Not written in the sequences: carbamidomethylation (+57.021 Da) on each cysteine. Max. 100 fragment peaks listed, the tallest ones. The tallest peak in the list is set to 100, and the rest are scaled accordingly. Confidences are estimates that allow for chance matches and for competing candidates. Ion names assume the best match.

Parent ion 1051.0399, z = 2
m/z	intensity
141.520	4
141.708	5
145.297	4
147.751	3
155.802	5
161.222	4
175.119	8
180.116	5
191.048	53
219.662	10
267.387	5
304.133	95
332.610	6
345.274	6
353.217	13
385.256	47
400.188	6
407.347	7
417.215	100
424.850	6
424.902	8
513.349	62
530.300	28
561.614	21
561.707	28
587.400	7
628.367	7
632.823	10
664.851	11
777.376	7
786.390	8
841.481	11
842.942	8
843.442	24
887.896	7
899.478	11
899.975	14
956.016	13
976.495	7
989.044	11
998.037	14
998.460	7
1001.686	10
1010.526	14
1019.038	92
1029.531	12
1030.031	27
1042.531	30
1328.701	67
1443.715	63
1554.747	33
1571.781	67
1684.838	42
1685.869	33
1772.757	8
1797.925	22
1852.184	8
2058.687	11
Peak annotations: 175.12 [y1], 385.26 [y3], 513.35 [y4], 628.37 [y5], 841.48 [y7], 1328.70 [y12], 664.85 [y12^2+], 1443.72 [y13], 1571.78 [y14], 786.39 [y14^2+], 1684.84 [y15], 842.94 [y15^2+], 1797.93 [y16], 899.48 [y16^2+], 956.02 [y17^2+], 191.05 [b1], 304.13 [b2], 417.22 [b3], 530.30 [b4], 1554.75 [y14-17], 777.38 [y14-18^2+], 353.22 [b3-64], 1019.04 [parent-64^2+], 1042.53 [parent-17^2+], 899.98 [y16^2+ 13C]
Candidate: (+43.01)-M(+15.99)ILIQDGSQNTNVDKPLR, probability 99%
Elemental formula: C87H149N27O31S
Monoisotopic mass: 2100.0634 Da
Matched intensity: 72%
Bond coverage: 11 of 17
Protein: Far upstream element-binding protein 2 (KHSRP, Q92945)
Protein positions: 267-284
Stretches of unproven order: G7-T11, N12-V13, P16-L17

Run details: Origin (species): Homo sapiens. The sample: strain: NB4; material: cells; medium: RPMI-1640; method: label-free nanoLC-MS/MS, Q Exactive, Top10 HCD. Peptides were produced with trypsin as the protease. MS2 fragmentation method: HCD.